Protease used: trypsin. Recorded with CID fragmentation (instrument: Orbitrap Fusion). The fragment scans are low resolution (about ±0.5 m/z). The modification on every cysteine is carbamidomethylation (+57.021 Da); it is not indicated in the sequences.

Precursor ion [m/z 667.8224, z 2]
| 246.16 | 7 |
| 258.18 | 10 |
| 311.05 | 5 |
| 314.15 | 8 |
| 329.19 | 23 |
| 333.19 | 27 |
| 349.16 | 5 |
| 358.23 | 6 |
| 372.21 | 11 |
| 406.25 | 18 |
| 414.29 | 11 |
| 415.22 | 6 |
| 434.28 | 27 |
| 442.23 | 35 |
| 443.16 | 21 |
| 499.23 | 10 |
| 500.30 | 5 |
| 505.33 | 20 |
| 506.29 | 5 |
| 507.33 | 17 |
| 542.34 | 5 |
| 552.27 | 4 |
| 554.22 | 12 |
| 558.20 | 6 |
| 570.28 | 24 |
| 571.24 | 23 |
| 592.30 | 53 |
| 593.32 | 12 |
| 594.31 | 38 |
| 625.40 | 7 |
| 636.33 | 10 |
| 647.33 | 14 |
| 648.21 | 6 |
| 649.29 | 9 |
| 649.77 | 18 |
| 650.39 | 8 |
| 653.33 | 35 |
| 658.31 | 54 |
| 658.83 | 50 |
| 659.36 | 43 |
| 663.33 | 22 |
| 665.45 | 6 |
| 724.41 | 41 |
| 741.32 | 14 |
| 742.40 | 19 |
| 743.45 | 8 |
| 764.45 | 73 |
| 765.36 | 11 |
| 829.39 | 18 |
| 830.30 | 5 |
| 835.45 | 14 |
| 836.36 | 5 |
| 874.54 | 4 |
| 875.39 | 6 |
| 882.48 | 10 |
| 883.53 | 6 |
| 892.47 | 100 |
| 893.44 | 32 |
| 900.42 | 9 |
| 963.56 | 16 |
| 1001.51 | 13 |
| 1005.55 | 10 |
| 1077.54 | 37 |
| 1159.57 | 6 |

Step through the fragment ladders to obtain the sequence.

The precursor appears at m/z 667.8224 with charge 2+; its neutral mass is 1333.630 Da.

y ladder, read from the C-terminal end, beginning with water plus a proton (19.018):
y ion 349.16: +330.14 = a gap of unknown composition
y ion 406.25: +57.09 = G
y ion 507.33: +101.08 = T
y ion 594.31: +86.98 = S
y ion 665.45: +71.14 = A
y ion 764.45: +99.00 = V
y ion 892.47: +128.02 = K/Q
y ion 963.56: +71.09 = A
y ion 1077.54: +113.98 = N
Difference between MH+ and the last y ion: 257.10 = a mass that would fit A + W, or C(+57.02) + P, or E + K/Q, or R + T

From the N-terminus, the b series, with one proton (1.007) as its origin:
b2 258.18: +257.17 = a mass that would fit A + W, or C(+57.02) + P, or E + K/Q, or R + T
b3 372.21: +114.03 = N
b5 571.24: +199.03 = a mass that would fit A + K/Q
b7 741.32: +170.08 = a mass that would fit A + V, or G + L/I

Together the steps give (257.17 Da)NA(K/Q)VASTG(330.14 Da), with each open stretch written as its mass.

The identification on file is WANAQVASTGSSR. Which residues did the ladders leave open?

257.17 Da is WA, whose residues add up to 257.116.
330.14 Da is SSR, whose residues add up to 330.165.
The whole peptide comes to 1333.637 Da, against 1333.630 measured.

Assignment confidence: 0.99
Fragment annotation: 892.47 is y9 | 764.45 is y8 | 658.83 is precursor-H2O++ | 724.41 is b7-NH3 | 594.31 is y6 | 1077.54 is y11 | 653.33 is b6-NH3 | 893.44 is y9 isotope | 333.19 is y7++ | 571.24 is b5 | 406.25 is y4 | 507.33 is y5 | 963.56 is y10 | 647.33 is y7-H2O | 741.32 is b7 | 554.22 is b5-NH3 | 372.21 is b3 | 765.36 is y8 isotope | 258.18 is b2 | 875.39 is y9-NH3 | 648.21 is y7-H2O isotope | 665.45 is y7 | 349.16 is y3 | 874.54 is y9-H2O